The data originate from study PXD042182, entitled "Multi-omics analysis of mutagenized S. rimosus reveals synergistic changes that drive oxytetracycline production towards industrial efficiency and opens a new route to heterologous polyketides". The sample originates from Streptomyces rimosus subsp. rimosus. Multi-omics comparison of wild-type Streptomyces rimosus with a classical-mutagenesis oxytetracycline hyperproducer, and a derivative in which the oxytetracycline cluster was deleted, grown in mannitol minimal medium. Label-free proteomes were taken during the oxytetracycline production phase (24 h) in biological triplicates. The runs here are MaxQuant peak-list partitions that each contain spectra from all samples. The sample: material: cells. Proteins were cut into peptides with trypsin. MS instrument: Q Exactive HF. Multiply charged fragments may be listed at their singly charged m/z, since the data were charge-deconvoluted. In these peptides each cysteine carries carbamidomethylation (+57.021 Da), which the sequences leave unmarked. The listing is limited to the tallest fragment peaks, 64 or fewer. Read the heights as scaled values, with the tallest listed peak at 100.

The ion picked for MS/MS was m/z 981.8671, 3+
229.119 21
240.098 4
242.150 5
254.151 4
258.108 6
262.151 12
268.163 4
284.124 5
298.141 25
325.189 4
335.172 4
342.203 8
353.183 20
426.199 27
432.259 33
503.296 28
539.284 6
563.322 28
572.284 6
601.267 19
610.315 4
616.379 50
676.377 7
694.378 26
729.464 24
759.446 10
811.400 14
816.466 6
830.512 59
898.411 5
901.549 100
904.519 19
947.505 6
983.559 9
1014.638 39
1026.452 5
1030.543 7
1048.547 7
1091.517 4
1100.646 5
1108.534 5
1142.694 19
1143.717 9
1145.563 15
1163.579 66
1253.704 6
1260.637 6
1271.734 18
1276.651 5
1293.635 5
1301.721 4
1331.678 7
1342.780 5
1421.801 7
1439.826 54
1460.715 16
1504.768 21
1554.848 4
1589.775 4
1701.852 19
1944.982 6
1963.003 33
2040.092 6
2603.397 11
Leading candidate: EVLPPGTPLPVGMTDPAEQLATIIAGLSR, probability 99%
Modified residues: none
Precursor mass error: +0.3 ppm
Bonds covered: 18 of 28
Source protein: L-noviosyl transferase (novM2, A0ABY3YWG7)
Taxon: Streptomyces rimosus
Observed mass: 2942.579 Da
Residues the ladder does not order: E1-V2, P4-T7, P8-L9, P10-V11, G12-T14, G26-L27, S28-R29
Ion assignments:
mz,ion
262.151,y2
432.259,y4
503.296,y5
616.379,y6
729.464,y7
830.512,y8
901.549,y9
1014.638,y10
1142.694,y11
1271.734,y12
1342.780,y13
1439.826,y14
1554.848,y15
2040.092,y20
229.119,b2
342.203,b3
694.378,b7
904.519,b9
1100.646,b11
1504.768,b15
1421.801,y14-H2O
676.377,b7-H2O
983.559,b10-H2O
240.098,int. EQ-H2O
242.150,int. QL
254.151,int. PVG
258.108,int. EQ
284.124,int. DPA
298.141,int. PAE
353.183,int. PPGT
426.199,int. PAEQ
539.284,int. PAEQL
563.322,int. PPGTPL
601.267,int. PVGMTD